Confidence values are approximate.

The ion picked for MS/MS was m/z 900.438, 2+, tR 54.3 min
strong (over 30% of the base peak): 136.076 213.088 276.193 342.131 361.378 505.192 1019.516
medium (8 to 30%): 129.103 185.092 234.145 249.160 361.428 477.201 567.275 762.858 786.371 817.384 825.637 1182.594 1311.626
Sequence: LYPDEYPLNQFADSK 90%
Modified residues: none | Elemental formula: C83H118N18O27 | From protein: 2-oxoisovalerate dehydrogenase subunit alpha, mitochondrial (bkdA, Q54M22) | Organism: Dictyostelium discoideum | Observed mass: 1798.861 Da | Order not shown by the fragments: L1-D4, P7-Q10, F11-D13, S14-K15
Fragment matches: y2 = 234.145 | y5 = 567.275 | y9 = 1019.516 | y10 = 1182.594 | y11 = 1311.626 | y1-H2O = 129.103 | a2 = 249.160 | PDE internal = 342.131 | YPDE internal = 505.192 | immonium Y = 136.076

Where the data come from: Sample from Dictyostelium discoideum. Digestion of the proteins employed trypsin. These are HCD spectra acquired on Q Exactive.